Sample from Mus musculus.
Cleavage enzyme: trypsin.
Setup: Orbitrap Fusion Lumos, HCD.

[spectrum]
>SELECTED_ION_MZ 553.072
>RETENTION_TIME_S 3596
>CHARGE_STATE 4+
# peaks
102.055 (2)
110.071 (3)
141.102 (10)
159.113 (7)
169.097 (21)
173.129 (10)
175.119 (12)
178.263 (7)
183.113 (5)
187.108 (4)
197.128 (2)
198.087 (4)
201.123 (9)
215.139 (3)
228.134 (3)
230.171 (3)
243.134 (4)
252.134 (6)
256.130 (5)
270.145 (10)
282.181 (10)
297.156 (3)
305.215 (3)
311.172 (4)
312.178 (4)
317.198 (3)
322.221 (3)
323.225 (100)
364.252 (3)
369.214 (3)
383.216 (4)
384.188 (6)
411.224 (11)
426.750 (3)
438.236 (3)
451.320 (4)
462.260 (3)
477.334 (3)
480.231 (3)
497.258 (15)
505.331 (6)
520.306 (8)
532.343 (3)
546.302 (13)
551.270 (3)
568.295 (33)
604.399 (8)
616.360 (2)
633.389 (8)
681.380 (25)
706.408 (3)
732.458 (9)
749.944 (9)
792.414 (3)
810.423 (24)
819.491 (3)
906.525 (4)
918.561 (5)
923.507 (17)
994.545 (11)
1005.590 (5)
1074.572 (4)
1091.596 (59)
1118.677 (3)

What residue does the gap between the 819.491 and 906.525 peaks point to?
The gap is 87.034, which matches serine (S), residue mass 87.032.

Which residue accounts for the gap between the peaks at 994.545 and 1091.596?
The gap amounts to 97.051; the matching residue is proline (P) at residue mass 97.053.

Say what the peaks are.
102.055 (imm. E) | 110.071 (imm. H) | 141.102 (int. PA-CO) | 159.113 (int. SV-CO) | 169.097 (int. PA) | 173.129 (int. SI-CO) | 175.119 (y1) | 183.113 (int. SI-H2O) | 187.108 (int. SV) | 197.128 (int. VP) | 201.123 (int. SI) | 215.139 (int. LE-CO) | 228.134 (int. VQ) | 243.134 (int. LE) | 282.181 (int. PAL) | 305.215 (cleaved tag) | 312.178 (y2) | 383.216 (y3) | 411.224 (int. PALE) | 462.260 (y8++) | 477.334 (a2) | 480.231 (y4-NH3) | 497.258 (y4) | 505.331 (b2) | 546.302 (y10++) | 551.270 (y5-NH3) | 568.295 (y5) | 681.380 (y6) | 792.414 (y7-H2O) | 810.423 (y7) | 819.491 (b5) | 906.525 (b6) | 923.507 (y8) | 994.545 (y9) | 1074.572 (y10-NH3) | 1091.596 (y10) | 1118.677 (b8)

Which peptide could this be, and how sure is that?
[+304.2071]-ISSVQSIVPALEIANAHR (0.98)

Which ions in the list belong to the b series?
b2, b5, b6 and b8.

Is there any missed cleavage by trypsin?
No site was missed.

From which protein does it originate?
60 kDa heat shock protein, mitochondrial (Hspd1, P63038), residues 251 to 268.

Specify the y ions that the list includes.
y1, y2, y3, y4, y5, y6, y7, y8, y9 and y10.